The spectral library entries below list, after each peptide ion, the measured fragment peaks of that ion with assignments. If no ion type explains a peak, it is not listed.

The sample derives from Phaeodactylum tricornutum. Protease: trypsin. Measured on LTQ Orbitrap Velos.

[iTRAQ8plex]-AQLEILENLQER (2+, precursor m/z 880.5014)
101.0700	14	immonium Q
102.0550	13	immonium E
158.0920	15	y(1)-NH3
175.1190	92	y(1)
242.1480	11	int QL
243.1340	26	int LE
258.1100	9	int QE
304.1610	11	y(2)
305.2100	36	cleaved tag
339.1650	10	int LEN-H2O
348.2510	11	a(1)
357.1760	20	int LEN
376.2460	100	b(1)
415.1950	13	y(3)-NH3
432.2190	10	y(3)
442.2290	11	y(7)-H2O++
476.3140	17	a(2)
504.3050	61	b(2)
545.3040	12	y(4)
589.3920	10	a(3)
617.3900	18	b(3)
642.3190	20	y(5)-NH3
659.3470	49	y(5)
746.4330	49	b(4)
788.3900	23	y(6)
859.5180	20	b(5)
901.4760	42	y(7)
972.5900	9	b(6)
1014.5610	45	y(8)
1143.6040	41	y(9)
1256.6820	44	y(10)
1367.7321	14	y(11)-NH3
1384.7400	41	y(11)
Posterior probability: 0.99

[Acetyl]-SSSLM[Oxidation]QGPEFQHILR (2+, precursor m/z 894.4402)
101.0710	6	immonium Q
110.0710	12	immonium H
130.0500	14	b(1)
175.1190	45	y(1)
199.0710	21	b(2)-H2O
223.1560	6	int HI-CO
227.1020	9	int PE
251.1500	14	int HI
261.1270	5	int LM[Oxidation]
276.1010	15	int M[Oxidation]Q
284.1240	8	int GPE
286.1040	100	b(3)-H2O
288.2040	27	y(2)
304.1140	29	b(3)
399.1880	43	b(4)-H2O
401.2880	16	y(3)
417.2000	12	b(4)
502.2330	6	int PEFQ
521.3190	16	y(4)-NH3
538.3460	30	y(4)
639.2900	7	int PEFQH
666.4070	17	y(5)
752.3720	6	int PEFQHI
813.4740	29	y(6)
942.5240	8	y(7)
1022.5500	5	y(8)-NH3
1039.5680	49	y(8)
1079.5590	7	y(9)-NH3
1096.5900	77	y(9)
1206.6410	5	y(10)-H2O
1207.6219	29	y(10)-NH3
1224.6510	35	y(10)
1307.6910	38	y(11)-CH4SO
Posterior probability: 0.99

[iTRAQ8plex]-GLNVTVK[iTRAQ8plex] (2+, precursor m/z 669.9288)
305.2100	22	cleaved tag
362.2310	83	b(1)
447.3210	32	a(2)
451.3150	57	y(1)
475.3140	38	b(2)
550.3840	16	y(2)
561.3650	8	a(3)
589.3570	100	b(3)
651.4300	27	y(3)
660.4320	20	a(4)
688.4260	39	b(4)
750.4990	7	y(4)
761.4810	6	a(5)
771.4630	24	b(5)-H2O
789.4750	28	b(5)
870.5360	10	b(6)-H2O
888.5420	10	b(6)
Posterior probability: 0.99

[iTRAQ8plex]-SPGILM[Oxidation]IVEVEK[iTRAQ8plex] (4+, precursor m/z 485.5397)
102.0550	26	immonium E
185.1650	6	int IV-CO
201.1240	12	int VE-CO
213.1610	4	int IV
226.1610	3	y(1)++
229.1180	16	int VE
233.1320	12	int LM[Oxidation]-CO
261.1270	21	int LM[Oxidation]
281.6780	6	y(2)-H2O++
290.6820	3	y(2)++
305.2110	14	cleaved tag
340.2170	5	y(3)++
342.2010	5	int IVE
360.1950	6	int M[Oxidation]IV
392.2420	61	b(1)
451.3150	100	y(1)
528.2850	20	int PGILM[Oxidation]
546.3160	41	b(3)
562.3480	20	y(2)-H2O
580.3570	67	y(2)
631.4030	5	a(4)
641.3710	18	int PGILM[Oxidation]I
659.4000	42	b(4)
679.4270	27	y(3)
772.4860	22	b(5)
790.4580	11	y(4)-H2O
808.4680	35	y(4)
907.5370	13	y(5)
919.5210	39	b(6)
1020.6240	5	y(6)
1032.6071	11	b(7)
Posterior probability: 0.99